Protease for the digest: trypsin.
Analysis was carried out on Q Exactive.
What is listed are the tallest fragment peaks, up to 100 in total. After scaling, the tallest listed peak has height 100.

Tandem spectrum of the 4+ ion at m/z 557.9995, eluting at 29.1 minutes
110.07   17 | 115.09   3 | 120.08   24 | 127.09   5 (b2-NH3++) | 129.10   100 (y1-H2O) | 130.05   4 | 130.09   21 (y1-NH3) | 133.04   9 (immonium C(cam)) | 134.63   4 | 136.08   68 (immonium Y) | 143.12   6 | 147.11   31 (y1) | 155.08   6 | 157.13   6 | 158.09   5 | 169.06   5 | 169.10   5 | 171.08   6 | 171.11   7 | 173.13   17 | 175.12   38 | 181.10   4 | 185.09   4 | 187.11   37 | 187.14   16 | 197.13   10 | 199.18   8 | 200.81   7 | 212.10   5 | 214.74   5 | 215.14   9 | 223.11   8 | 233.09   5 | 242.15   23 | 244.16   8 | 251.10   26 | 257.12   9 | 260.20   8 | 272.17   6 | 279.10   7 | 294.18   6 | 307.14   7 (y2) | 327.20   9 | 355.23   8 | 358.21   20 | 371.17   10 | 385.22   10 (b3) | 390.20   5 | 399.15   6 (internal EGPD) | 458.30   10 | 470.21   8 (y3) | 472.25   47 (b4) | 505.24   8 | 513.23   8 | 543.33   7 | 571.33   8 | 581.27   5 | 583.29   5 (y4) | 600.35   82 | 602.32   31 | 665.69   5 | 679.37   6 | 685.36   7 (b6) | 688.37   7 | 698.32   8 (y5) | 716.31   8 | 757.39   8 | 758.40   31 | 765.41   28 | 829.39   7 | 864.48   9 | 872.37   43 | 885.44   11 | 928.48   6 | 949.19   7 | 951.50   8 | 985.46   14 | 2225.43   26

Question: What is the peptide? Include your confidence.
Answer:
1) RLDSVNC(+57.02)C(+57.02)EGPDKDIYC(+57.02)K [99%]

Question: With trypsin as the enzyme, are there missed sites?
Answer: Missed sites: 2, after R1 and K13.

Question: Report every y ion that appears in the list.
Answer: y1, y2, y3, y4 and y5.

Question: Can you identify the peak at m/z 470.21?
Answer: It is y3 at m/z 470.21: the last 3 residues (YCK), charge 1+.